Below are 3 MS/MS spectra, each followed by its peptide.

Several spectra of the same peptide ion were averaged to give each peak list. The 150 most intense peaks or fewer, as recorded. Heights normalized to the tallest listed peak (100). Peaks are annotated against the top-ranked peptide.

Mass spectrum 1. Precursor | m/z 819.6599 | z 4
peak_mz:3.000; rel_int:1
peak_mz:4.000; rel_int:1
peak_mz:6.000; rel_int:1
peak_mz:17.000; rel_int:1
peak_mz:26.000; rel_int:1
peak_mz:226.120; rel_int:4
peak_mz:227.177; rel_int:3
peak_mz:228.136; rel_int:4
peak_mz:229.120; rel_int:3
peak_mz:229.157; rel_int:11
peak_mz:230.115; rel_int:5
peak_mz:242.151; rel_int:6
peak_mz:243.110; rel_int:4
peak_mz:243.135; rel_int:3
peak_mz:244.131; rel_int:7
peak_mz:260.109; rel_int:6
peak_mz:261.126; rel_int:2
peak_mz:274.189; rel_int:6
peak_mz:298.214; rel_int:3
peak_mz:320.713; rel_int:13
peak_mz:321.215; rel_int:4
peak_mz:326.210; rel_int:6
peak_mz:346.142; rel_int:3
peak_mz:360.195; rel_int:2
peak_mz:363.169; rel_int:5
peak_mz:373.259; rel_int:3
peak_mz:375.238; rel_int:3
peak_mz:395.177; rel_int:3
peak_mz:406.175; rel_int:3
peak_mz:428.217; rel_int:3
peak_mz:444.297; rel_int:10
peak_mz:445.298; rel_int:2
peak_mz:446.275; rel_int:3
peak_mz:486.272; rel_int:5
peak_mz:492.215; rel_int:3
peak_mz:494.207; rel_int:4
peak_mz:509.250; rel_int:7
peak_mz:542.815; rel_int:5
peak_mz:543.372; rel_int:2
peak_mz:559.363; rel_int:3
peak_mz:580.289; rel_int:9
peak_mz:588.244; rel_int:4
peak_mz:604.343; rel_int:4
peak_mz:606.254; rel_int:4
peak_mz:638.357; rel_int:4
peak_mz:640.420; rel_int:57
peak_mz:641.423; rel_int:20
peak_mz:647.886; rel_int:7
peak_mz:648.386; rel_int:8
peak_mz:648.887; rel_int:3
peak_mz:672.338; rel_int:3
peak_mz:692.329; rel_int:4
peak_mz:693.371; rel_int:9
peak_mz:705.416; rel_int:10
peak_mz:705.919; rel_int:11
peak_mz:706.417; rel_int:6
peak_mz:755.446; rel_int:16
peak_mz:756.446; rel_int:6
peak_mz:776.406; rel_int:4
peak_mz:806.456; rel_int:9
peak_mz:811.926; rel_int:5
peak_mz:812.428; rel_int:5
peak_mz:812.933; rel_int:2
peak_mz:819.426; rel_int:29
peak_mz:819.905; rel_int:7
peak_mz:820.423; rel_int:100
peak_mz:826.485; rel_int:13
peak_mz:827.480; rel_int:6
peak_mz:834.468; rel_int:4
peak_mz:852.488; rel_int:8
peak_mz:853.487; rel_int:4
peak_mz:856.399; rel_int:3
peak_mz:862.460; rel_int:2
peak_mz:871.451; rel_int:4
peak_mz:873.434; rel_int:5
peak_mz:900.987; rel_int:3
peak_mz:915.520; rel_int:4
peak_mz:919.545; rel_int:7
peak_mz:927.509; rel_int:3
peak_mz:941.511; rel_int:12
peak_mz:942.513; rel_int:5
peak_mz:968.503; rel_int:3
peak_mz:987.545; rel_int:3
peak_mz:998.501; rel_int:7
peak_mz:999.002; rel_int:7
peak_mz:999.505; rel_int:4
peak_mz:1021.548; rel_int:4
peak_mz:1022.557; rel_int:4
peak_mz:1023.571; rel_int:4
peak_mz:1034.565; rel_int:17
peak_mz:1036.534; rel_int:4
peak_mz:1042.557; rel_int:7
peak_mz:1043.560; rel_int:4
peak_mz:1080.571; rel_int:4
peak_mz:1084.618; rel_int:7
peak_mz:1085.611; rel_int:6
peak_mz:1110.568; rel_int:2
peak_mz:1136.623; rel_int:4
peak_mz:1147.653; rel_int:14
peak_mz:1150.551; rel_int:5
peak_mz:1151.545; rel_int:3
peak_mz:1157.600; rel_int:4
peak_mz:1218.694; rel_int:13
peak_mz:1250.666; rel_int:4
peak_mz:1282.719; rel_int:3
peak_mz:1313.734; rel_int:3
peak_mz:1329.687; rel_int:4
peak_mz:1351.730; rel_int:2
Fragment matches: 242.151 -> AAV internal, 274.189 -> y2, 298.214 -> ILA internal, 320.713 -> y6²⁺, 321.215 -> y6²⁺ M+1, 346.142 -> b3-H2O, 363.169 -> AYQ internal, 373.259 -> y3, 406.175 -> YQN internal, 444.297 -> y4, 445.298 -> y4 M+1, 492.215 -> b4, 543.372 -> y5, 588.244 -> b5-H2O, 606.254 -> b5, 640.420 -> y6, 641.423 -> y6 M+1, 755.446 -> y7, 756.446 -> y7 M+1, 826.485 -> y8, 827.480 -> y8 M+1, 856.399 -> b8-NH3, 941.511 -> y9, 942.513 -> y9 M+1, 968.503 -> b9-H2O, 1042.557 -> y10, 1043.560 -> y10 M+1, 1110.568 -> b11-H2O, 1157.600 -> y11
First choice: EAYQNPGILAAVDREIFGSSDTDADPVAVVR (strong)
Monoisotopic mass: 3274.6106 Da
Cleavages seen: 12 of 30

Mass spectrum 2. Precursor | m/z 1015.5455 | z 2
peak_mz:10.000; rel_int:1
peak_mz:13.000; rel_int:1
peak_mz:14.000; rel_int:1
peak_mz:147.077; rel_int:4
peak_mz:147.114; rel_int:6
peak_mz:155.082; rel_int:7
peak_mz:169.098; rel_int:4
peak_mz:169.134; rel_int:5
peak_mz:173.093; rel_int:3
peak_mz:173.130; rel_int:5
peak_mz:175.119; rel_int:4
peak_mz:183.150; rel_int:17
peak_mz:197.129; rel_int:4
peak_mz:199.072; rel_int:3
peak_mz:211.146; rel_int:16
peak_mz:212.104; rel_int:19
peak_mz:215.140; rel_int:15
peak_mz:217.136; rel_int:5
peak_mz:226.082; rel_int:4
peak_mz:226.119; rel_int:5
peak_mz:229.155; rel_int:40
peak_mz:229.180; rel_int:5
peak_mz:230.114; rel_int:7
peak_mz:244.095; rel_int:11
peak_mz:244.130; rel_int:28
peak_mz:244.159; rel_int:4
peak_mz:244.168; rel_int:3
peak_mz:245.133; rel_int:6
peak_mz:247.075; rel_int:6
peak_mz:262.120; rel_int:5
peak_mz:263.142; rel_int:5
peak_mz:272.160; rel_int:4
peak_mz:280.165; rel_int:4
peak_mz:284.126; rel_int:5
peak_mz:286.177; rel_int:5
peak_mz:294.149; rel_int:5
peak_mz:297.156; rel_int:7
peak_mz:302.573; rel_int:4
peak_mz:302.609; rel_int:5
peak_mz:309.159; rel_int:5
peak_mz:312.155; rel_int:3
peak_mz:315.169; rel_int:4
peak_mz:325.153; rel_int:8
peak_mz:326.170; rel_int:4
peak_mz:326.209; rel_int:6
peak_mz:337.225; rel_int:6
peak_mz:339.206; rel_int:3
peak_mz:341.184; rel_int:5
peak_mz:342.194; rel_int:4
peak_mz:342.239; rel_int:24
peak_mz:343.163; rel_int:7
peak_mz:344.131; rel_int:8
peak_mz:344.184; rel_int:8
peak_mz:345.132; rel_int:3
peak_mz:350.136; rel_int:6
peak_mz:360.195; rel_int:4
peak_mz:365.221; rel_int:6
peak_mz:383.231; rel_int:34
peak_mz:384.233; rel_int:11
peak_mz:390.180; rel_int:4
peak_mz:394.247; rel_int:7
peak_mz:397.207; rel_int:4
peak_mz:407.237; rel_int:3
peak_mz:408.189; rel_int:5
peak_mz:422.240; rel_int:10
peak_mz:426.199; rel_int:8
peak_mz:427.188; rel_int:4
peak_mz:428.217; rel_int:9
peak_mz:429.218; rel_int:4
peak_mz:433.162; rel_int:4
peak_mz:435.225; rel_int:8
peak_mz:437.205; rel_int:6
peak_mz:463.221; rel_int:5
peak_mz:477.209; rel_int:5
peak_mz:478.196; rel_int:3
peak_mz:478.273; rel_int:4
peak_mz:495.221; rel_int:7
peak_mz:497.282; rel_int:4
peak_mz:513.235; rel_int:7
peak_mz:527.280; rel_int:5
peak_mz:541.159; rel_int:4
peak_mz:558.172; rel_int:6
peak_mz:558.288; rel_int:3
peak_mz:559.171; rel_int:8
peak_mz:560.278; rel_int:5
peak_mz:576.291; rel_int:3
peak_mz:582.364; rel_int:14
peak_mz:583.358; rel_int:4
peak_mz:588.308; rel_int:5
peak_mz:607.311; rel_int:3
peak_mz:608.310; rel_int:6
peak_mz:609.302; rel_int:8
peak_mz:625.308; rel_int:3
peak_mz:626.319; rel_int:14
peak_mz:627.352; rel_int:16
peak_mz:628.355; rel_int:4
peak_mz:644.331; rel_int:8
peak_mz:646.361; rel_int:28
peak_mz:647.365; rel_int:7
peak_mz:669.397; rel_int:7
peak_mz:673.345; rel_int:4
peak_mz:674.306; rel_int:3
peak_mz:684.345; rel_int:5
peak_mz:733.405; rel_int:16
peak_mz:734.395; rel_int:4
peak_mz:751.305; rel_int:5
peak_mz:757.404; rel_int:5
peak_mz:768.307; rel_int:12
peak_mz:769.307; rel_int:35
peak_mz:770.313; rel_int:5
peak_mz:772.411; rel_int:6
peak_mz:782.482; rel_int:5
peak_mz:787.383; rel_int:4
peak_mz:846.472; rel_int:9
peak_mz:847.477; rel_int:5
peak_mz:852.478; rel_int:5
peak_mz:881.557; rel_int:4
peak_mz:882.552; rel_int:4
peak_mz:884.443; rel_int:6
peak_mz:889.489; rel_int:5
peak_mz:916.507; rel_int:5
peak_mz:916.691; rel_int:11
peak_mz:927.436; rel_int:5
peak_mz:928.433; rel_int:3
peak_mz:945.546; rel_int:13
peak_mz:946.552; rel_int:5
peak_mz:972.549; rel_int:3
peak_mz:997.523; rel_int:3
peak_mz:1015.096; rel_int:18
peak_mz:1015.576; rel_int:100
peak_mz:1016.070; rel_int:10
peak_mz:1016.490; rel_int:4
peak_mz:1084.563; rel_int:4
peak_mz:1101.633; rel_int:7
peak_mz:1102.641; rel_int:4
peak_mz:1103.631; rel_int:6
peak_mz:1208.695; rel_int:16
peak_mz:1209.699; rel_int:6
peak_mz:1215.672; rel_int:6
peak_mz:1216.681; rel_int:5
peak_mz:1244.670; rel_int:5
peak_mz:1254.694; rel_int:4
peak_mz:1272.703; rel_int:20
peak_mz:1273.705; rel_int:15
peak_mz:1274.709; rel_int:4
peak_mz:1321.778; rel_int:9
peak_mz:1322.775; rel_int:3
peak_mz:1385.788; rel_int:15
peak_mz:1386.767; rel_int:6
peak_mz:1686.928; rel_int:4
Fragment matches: 147.114 -> y1, 226.082 -> b2-H2O, 244.095 -> b2, 294.149 -> y2, 315.169 -> a3, 325.153 -> b3-H2O, 343.163 -> b3, 407.237 -> y3, 426.199 -> b4-H2O, 427.188 -> b4-NH3, 478.273 -> y4, 513.235 -> b5-H2O, 582.364 -> y6-CH4SO, 583.358 -> y6-CH4SO M+1, 626.319 -> b6-H2O, 644.331 -> b6, 646.361 -> y6, 647.365 -> y6 M+1, 669.397 -> y7-CH4SO, 733.405 -> y7, 757.404 -> b7, 782.482 -> y8-CH4SO, 846.472 -> y8, 847.477 -> y8 M+1, 881.557 -> y9-CH4SO, 882.552 -> y9-CH4SO M+1, 945.546 -> y9, 946.552 -> y9 M+1, 1101.633 -> y11, 1102.641 -> y11 M+1, 1209.699 -> y13-CH4SO, 1322.775 -> y14-CH4SO, 1386.767 -> y14
First choice: ENVTSIIGN[Deamidated]GVVLSPAALM[Oxidation]K (very strong)
Monoisotopic mass: 2029.0765 Da
Cleavages seen: 13 of 19

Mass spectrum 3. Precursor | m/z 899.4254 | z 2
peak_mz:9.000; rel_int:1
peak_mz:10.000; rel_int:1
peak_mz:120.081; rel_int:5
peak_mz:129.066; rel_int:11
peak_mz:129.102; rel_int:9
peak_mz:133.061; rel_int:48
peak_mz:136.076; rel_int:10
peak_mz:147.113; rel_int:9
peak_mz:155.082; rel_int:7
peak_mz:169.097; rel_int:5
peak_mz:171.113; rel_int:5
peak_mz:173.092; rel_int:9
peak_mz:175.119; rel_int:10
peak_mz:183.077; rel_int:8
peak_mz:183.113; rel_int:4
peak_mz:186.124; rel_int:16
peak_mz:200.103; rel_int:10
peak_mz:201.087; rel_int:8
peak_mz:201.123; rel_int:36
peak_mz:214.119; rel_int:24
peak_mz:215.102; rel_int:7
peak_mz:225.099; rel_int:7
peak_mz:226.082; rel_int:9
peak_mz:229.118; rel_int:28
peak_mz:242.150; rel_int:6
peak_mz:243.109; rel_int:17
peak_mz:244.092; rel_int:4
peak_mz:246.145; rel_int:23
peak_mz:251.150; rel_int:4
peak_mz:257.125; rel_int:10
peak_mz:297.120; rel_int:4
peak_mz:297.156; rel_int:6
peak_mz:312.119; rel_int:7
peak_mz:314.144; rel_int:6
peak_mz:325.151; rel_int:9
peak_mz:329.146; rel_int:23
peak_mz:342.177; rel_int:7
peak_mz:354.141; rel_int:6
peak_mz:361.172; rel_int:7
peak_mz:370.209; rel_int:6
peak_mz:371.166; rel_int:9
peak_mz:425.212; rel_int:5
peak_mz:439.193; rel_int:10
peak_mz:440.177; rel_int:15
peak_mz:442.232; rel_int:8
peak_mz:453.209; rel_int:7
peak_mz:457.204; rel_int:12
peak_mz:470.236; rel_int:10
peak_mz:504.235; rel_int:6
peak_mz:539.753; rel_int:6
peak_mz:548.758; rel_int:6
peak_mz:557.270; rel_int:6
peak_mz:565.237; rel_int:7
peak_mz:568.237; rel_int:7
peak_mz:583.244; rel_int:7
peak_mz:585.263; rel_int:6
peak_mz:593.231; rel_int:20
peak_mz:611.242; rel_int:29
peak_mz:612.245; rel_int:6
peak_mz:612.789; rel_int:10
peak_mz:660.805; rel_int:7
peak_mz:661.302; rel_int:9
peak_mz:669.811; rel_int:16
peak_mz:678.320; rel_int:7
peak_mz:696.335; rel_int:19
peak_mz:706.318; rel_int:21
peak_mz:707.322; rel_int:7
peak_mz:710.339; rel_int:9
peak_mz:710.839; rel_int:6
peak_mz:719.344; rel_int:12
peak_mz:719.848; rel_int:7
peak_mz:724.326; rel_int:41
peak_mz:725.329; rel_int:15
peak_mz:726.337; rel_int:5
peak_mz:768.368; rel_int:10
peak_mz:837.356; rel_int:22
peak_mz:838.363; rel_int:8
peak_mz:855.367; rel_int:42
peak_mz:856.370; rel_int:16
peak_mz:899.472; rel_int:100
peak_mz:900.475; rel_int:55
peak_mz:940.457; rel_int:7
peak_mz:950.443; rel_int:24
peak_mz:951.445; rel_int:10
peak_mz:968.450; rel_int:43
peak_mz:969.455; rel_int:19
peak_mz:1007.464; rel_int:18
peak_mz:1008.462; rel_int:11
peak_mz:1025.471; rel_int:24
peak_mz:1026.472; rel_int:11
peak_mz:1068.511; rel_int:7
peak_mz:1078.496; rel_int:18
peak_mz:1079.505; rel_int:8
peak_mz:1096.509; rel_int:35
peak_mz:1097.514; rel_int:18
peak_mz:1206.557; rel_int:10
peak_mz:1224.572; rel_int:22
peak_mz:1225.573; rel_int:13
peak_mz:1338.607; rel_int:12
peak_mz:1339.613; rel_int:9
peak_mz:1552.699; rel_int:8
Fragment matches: 129.066 -> GA internal, 133.061 -> y1, 171.113 -> LG internal, 173.092 -> a2, 183.077 -> b2-H2O, 186.124 -> NV-CO internal, 200.103 -> AQ internal, 201.087 -> b2, 214.119 -> NV internal, 215.102 -> VD internal, 225.099 -> SH internal, 229.118 -> y2-NH3, 242.150 -> LGA internal, 243.109 -> QN internal, 246.145 -> y2, 251.150 -> HI internal, 257.125 -> GAQ internal, 312.119 -> b3-H2O, 314.144 -> AQN internal, 329.146 -> NVD internal, 342.177 -> QNV internal, 361.172 -> y3, 370.209 -> LGAQ internal, 371.166 -> GAQN internal, 442.232 -> y4-H2O, 457.204 -> QNVD internal, 504.235 -> b10-H2O²⁺, 539.753 -> b11-H2O²⁺, 548.758 -> b11²⁺, 583.244 -> a6, 593.231 -> b6-H2O, 611.242 -> b6, 612.245 -> b6 M+1, 612.789 -> b12²⁺, 660.805 -> b13-H2O²⁺, 661.302 -> b13-NH3²⁺, 669.811 -> b13²⁺, 696.335 -> a7, 706.318 -> b7-H2O, 707.322 -> b7-H2O M+1, 710.339 -> b14-H2O²⁺, 710.839 -> b14-H2O²⁺ M+1, 719.344 -> b14²⁺, 719.848 -> b14²⁺ M+1, 724.326 -> b7, 725.329 -> b7 M+1, 726.337 -> b7 M+2, 837.356 -> b8-H2O, 838.363 -> b8-H2O M+1, 855.367 -> b8, 856.370 -> b8 M+1, 940.457 -> a9, 950.443 -> b9-H2O, 951.445 -> b9-H2O M+1, 968.450 -> b9, 969.455 -> b9 M+1, 1007.464 -> b10-H2O, 1008.462 -> b10-H2O M+1, 1025.471 -> b10, 1026.472 -> b10 M+1, 1068.511 -> a11, 1078.496 -> b11-H2O, 1079.505 -> b11-H2O M+1, 1096.509 -> b11, 1097.514 -> b11 M+1, 1206.557 -> b12-H2O, 1224.572 -> b12, 1225.573 -> b12 M+1, 1338.607 -> b13, 1339.613 -> b13 M+1, 1552.699 -> b15
First choice: EAEGSHIMLGAQNVDLN (very strong)
Monoisotopic mass: 1796.8363 Da
Cleavages seen: 12 of 16

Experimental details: The analysed material came from Escherichia coli. The experiment used HCD for fragmentation.